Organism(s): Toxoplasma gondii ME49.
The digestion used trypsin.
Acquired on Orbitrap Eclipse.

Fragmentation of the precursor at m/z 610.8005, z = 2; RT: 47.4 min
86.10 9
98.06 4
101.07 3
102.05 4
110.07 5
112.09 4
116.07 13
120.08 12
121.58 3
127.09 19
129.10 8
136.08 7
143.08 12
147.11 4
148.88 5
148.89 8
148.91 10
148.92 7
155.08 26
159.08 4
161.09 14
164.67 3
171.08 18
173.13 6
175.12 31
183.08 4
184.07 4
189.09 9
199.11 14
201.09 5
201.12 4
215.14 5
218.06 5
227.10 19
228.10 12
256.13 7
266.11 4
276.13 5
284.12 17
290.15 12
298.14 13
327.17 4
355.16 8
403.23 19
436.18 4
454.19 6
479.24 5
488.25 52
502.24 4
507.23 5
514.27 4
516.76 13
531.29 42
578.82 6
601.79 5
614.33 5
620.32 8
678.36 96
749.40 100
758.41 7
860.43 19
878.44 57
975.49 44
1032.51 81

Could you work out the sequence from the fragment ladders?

Precursor (2+) at m/z 610.8005: neutral mass 1219.586 Da.

y series read C-terminus first; origin at water plus a proton (19.018):
y1 175.12: +156.10 = R
y2 290.15: +115.03 = D
y3 403.23: +113.08 = L/I
y4 531.29: +128.06 = Q
y5 678.36: +147.07 = F
y6 749.40: +71.04 = A
y7 878.44: +129.04 = E
y8 975.49: +97.05 = P
y9 1032.51: +57.02 = G
Remainder from the last y ion to MH+: 188.08 = perhaps S + T (order unknown)

The steps fix [188.08]GPEAFQLDR, where a mass stands for residues that they leave open. I and L are not distinguished.

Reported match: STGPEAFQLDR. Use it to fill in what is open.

ST accounts for the 188.08 gap (calc. 188.080).
Total: 1219.583 Da calculated, 1219.586 Da from the precursor.

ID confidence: 99%
Explained peaks:
imm. L/I	86.10
imm. Q	101.07
imm. E	102.05
imm. R-NH3	112.09
imm. F	120.08
GP-CO internal	127.09
GP internal	155.08
TG internal	159.08
a(2)	161.09
b(2)-H2O	171.08
y(1)	175.12
EA-H2O internal	183.08
b(2)	189.09
PE-CO internal	199.11
EA internal	201.09
PE internal	227.10
b(3)-H2O	228.10
TGP internal	256.13
GPE-H2O internal	266.11
FQ internal	276.13
GPE internal	284.12
y(2)	290.15
PEA internal	298.14
GPEA internal	355.16
y(3)	403.23
b(5)-H2O	454.19
y(8)-H2O^2	479.24
y(8)^2	488.25
y(4)-NH3	514.27
y(9)^2	516.76
y(4)	531.29
parent-H2O^2	601.79
y(5)	678.36
y(6)	749.40
y(7)-H2O	860.43
y(7)	878.44
y(8)	975.49
y(9)	1032.51